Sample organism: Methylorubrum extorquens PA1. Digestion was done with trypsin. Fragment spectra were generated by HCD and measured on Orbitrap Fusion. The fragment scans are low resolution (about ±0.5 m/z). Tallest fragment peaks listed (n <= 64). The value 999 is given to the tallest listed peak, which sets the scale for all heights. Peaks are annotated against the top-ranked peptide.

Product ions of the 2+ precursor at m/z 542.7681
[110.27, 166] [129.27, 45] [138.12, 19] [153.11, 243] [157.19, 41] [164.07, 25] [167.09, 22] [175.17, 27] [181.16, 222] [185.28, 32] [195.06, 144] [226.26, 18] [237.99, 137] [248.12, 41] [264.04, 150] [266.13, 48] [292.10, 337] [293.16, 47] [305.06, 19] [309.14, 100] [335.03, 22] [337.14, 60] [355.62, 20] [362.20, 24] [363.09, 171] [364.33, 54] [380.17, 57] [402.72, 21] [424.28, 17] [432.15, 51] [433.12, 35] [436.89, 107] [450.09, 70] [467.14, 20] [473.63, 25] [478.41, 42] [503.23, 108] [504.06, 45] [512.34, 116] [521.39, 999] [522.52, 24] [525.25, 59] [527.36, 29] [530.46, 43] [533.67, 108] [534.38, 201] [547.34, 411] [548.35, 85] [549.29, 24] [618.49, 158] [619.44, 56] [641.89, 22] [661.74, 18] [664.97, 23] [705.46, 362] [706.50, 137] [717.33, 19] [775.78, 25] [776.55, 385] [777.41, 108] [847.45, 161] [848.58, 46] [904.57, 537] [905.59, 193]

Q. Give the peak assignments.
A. 175.17 y1, 547.34 y4, 618.49 y5, 705.46 y6, 776.55 y7, 847.45 y8, 904.57 y9, 181.16 b1, 237.99 b2, 309.14 b3, 380.17 b4, 157.19 y1-H2O, 530.46 y4-NH3, 362.20 b4-H2O, 153.11 a1, 533.67 p-H2O(2+), 110.27 imm(H), 548.35 y4 M+1, 619.44 y5 M+1, 706.50 y6 M+1, 777.41 y7 M+1, 848.58 y8 M+1, 905.59 y9 M+1

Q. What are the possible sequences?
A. [+43.0058]-HGAASAPQFR
P(correct): 0.90
Other candidates: nothing close